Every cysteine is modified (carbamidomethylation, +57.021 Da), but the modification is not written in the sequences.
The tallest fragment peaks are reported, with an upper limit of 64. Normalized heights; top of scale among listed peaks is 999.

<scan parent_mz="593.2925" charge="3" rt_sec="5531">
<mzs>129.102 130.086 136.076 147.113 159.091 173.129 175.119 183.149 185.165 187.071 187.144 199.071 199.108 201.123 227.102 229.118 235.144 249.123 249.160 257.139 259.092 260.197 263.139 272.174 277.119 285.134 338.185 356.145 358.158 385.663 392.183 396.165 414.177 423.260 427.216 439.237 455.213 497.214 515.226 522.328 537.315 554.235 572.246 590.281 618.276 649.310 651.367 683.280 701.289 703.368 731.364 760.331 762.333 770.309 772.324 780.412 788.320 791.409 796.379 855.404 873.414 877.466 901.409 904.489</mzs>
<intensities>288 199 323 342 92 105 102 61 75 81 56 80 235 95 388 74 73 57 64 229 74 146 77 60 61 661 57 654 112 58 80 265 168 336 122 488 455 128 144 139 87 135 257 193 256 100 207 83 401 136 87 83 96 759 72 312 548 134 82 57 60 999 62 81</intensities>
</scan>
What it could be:
1. HFETGESLPEEVYLK (prob. 0.99)
Mods: none
Elemental formula: C81H120N18O27
Precursor error: -0.8 ppm
Bonds covered: 13 of 14
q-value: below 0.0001
Neutral mass: 1776.856 Da
Identified fragments:
y1-H2O	129.102
y1-NH3	130.086
Y immonium	136.076
y1	147.113
SL-CO internal	173.129
GE internal	187.071
PE-CO internal	199.108
SL internal	201.123
PE internal	227.102
EV internal	229.118
VY-CO internal	235.144
FE-CO internal	249.123
a2	257.139
EE internal	259.092
y2	260.197
VY internal	263.139
FE internal	277.119
b2	285.134
PEE internal	356.145
EEV internal	358.158
b7-H2O²⁺	385.663
EVY internal	392.183
b3-H2O	396.165
b3	414.177
y3	423.260
ESLP internal	427.216
y7²⁺	439.237
PEEV internal	455.213
b4-H2O	497.214
b4	515.226
y4	522.328
b5-H2O	554.235
b5	572.246
PEEVY internal	618.276
y5	651.367
b6-H2O	683.280
b6	701.289
PEEVYL internal	731.364
b7-H2O	770.309
y6	780.412
b7	788.320
a8	873.414
y7	877.466
b8	901.409

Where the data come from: The material is from Glycine max. Sample conditions: material: leaf; setting: growth chamber, vermiculite; time: 28 days after planting. The digesting enzyme was trypsin. Acquisition instrument: Q Exactive HF.